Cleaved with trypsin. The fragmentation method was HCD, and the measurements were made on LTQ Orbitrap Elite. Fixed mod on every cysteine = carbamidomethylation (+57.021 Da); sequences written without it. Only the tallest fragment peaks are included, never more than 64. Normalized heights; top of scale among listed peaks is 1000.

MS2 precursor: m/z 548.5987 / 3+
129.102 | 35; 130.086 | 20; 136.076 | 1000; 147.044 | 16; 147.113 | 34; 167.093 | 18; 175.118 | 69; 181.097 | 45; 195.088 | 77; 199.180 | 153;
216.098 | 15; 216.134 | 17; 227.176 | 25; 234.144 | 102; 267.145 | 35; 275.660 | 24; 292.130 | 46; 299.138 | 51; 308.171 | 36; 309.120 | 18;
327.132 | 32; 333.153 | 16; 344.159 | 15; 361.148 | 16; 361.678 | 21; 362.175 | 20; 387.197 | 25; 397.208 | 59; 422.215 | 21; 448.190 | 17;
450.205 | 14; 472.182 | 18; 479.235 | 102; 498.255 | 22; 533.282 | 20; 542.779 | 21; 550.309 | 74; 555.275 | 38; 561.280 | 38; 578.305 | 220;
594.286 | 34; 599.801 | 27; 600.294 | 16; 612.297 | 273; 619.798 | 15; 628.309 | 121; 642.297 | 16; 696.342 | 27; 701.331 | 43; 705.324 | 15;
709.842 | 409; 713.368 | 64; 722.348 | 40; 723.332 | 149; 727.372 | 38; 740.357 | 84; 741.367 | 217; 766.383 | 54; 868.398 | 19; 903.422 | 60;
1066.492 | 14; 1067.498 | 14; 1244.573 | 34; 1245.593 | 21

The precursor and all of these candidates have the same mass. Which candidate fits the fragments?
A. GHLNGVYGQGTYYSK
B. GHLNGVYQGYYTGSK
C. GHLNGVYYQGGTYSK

It's C: GHLNGVYYQGGTYSK.

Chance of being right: 99%
Ions assigned: 147.113 [y1] | 234.144 [y2] | 397.208 [y3] | 498.255 [y4] | 555.275 [y5] | 612.297 [y6] | 740.357 [y7] | 903.422 [y8] | 1066.492 [y9] | 195.088 [b2] | 308.171 [b3] | 422.215 [b4] | 479.235 [b5] | 578.305 [b6] | 741.367 [b7] | 129.102 [y1-H2O] | 130.086 [y1-NH3] | 216.134 [y2-H2O] | 594.286 [y6-H2O] | 722.348 [y7-H2O] | 723.332 [y7-NH3] | 361.678 [y7-H2O++] | 561.280 [b6-NH3] | 167.093 [a2] | 550.309 [a6] | 713.368 [a7] | 216.098 [int(GGT)] | 292.130 [int(YQ)] | 299.138 [int(YY-CO)] | 327.132 [int(YY)] | 344.159 [int(QGGT)] | 136.076 [immonium Y] | 1067.498 [y9 isotope]